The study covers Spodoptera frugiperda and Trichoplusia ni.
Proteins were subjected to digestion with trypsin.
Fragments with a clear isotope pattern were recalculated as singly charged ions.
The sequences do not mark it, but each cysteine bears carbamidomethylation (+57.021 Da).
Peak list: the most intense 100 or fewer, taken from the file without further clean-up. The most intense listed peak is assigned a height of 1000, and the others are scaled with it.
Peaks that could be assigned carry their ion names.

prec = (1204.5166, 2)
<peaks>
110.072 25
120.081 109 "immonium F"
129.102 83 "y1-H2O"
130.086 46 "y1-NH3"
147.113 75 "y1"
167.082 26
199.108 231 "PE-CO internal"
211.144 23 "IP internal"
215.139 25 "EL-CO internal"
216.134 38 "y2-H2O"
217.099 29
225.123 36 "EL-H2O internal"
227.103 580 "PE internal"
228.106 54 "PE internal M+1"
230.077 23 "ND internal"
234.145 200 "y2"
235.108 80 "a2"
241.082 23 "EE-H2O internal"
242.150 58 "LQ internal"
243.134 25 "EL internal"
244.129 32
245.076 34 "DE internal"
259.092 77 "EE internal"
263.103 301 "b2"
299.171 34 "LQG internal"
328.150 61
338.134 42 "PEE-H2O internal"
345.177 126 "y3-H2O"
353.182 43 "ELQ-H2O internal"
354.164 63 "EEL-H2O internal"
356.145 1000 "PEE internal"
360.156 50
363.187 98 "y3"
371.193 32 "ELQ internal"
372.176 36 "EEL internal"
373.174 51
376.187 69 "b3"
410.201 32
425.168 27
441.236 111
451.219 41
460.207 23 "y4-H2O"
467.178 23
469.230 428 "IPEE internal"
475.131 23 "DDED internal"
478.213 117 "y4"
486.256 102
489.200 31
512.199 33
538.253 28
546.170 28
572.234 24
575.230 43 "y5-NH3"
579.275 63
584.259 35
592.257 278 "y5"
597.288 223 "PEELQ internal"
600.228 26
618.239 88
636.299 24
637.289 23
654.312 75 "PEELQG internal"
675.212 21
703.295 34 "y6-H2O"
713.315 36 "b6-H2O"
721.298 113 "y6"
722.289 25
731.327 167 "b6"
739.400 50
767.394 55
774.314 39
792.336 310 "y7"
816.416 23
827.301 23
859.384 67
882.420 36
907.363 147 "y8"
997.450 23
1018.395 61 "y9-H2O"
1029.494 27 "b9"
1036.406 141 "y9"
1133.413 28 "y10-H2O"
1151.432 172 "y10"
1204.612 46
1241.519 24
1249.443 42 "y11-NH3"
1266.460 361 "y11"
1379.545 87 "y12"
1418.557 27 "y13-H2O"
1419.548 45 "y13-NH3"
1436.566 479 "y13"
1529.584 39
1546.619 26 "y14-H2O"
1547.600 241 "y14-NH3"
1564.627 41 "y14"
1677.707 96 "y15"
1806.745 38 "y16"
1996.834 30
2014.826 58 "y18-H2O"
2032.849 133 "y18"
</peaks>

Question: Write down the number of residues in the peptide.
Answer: Residues: 21.

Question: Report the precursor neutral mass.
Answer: 2407.019 Da, the result of (m/z minus 1.00728) times 2.

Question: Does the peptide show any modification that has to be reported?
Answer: No, there is none to report.

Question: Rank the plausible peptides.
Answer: FDIPEELQGIDDEDAENDESK [confident, 99%]

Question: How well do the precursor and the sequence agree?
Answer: Compared with the calculated m/z (1204.5166), the error amounts to 0.0 ppm.

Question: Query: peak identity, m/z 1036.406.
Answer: The ion y9 accounts for m/z 1036.406: the last 9 residues (EDAENDESK), charge 1+.

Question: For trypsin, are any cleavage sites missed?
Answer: Missed cleavages: none.